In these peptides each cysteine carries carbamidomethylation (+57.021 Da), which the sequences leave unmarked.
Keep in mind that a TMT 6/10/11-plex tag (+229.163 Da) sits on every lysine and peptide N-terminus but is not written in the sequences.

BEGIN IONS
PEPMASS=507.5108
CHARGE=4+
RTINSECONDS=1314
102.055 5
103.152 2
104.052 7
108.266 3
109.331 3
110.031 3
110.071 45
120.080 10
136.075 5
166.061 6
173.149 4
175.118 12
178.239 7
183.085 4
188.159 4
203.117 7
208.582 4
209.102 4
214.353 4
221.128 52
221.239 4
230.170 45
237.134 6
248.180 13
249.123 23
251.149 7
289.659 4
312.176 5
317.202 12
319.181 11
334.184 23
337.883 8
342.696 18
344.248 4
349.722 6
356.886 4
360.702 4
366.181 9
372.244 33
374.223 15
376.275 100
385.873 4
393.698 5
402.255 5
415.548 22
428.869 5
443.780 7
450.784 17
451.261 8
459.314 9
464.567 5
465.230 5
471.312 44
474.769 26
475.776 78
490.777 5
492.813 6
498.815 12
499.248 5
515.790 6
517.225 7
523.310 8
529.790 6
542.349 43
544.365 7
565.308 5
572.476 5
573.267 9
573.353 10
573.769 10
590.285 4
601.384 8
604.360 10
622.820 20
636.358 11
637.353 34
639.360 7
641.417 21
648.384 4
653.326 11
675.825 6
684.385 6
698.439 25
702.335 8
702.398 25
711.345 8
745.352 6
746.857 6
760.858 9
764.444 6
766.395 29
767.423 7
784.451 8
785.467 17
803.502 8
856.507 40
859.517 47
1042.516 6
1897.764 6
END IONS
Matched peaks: {"376.275": "y_1 +K", "636.358": "y_3 +EM", "372.244": "b_2 +AA", "471.312": "b_3 +V", "542.349": "b_4 +A", "784.451": "b_7 +AGN", "529.790": "b_9 2+ +HH", "565.308": "b_10 2+ +A", "622.820": "b_11 2+ +D", "415.548": "b_11 3+", "760.858": "b_13 2+ +M[Oxidation]E", "1042.516": "y_7-CH4SO", "767.423": "b_7-NH3", "344.248": "a_2", "102.055": "immonium E", "104.052": "immonium M", "110.071": "immonium H", "230.170": "whole tag"}
Best match: AAVAAGNHHADM[Oxidation]EMK (85%); or AAVAAGNHHADMEM[Oxidation]K (10%)
The peaks do not settle the modification site.
Mods: oxidation on M12
Measured neutral mass: 2026.014 Da

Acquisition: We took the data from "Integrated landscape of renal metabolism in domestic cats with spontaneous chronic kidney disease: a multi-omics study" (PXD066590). The analysed material came from Felis catus. The sample: material: kidney cortex. Cleaved with trypsin. The data come from Orbitrap Fusion Lumos.